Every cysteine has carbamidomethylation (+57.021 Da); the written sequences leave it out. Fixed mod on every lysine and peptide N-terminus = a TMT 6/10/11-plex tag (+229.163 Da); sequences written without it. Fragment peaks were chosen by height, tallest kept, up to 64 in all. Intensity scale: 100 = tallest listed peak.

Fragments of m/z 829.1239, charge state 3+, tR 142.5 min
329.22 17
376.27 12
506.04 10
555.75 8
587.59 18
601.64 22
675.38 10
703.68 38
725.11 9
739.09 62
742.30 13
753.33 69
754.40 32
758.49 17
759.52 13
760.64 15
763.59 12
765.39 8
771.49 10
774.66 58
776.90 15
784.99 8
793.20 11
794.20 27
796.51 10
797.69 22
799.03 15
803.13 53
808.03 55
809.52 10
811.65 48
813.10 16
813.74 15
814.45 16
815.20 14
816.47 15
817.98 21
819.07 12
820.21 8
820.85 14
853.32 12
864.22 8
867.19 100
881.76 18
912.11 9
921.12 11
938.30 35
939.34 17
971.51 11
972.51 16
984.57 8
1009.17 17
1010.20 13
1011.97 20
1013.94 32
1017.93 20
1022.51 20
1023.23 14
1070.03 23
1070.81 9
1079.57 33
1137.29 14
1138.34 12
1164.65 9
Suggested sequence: RISIVENCFGAAGQPLTIPGR [99%]
Modifications: only the fixed ones | Elemental formula: C106[13C]4H182N31[15N]O31S | Calculated monoisotopic mass: 2484.3474 Da | Error: +1.0 ppm
Assignments:
  329.22 y3
  753.33 y7
  938.30 y9
  703.68 b10²⁺
  739.09 b11²⁺
  774.66 b12²⁺
  803.13 b13²⁺
  867.19 b14²⁺
  1022.51 b17²⁺
  1079.57 b18²⁺
  754.40 y7 13C
  939.34 y9 13C

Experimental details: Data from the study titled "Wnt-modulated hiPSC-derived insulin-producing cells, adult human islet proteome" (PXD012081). Organism(s): Homo sapiens. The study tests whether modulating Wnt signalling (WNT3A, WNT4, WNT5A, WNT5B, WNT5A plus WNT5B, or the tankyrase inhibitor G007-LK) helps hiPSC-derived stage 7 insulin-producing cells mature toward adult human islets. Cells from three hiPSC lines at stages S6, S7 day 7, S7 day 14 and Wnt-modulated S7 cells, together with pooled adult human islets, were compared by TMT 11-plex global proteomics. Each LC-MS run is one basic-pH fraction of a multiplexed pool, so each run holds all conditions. Sample conditions: run type: fraction series; material: hiPSC-derived pancreatic endocrine cells and adult pancreatic islets (mixed in TMT pool); extract: basic pH reversed-phase peptide fraction. The protein sample was treated with trypsin for digestion. Mass spectrometer: Orbitrap Fusion. Fragmentation method: CID. Low-resolution MS/MS; allow 0.5 m/z on fragment masses.